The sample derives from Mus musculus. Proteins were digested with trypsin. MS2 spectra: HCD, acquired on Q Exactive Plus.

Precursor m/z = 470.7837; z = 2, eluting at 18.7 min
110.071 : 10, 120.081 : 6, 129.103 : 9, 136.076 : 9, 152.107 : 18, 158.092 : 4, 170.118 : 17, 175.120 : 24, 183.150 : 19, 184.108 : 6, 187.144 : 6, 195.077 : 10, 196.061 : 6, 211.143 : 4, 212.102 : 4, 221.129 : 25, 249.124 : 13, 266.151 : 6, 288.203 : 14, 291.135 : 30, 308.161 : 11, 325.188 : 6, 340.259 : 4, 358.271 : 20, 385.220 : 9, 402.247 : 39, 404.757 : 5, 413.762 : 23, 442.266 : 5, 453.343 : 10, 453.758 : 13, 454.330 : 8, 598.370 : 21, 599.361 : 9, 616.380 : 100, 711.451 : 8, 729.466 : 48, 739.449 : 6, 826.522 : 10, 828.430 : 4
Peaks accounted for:
y1: 175.120
y2: 288.203
y3: 402.247
y4: 616.380
y5: 729.466
y6: 826.522
y6²⁺: 413.762
b2: 212.102
b3: 325.188
y1-NH3: 158.092
y3-NH3: 385.220
y4-H2O: 598.370
b2-NH3: 195.077
b3-NH3: 308.161
a2: 184.108
internal PL-CO: 183.150
internal PL: 211.143
internal LK[+86.0368]N: 442.266
Best match: NPLK[+86.0368]NLR [90%]
Modified residues: hydroxyisobutyrylation on K4
Molecular formula: C41H73N13O12
Theoretical neutral mass: 939.5502 Da
Mass error: +2.8 ppm
Backbone bonds with an ion: 6 of 6
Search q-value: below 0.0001
Measured neutral mass: 939.553 Da
Residues whose order the peaks leave open: none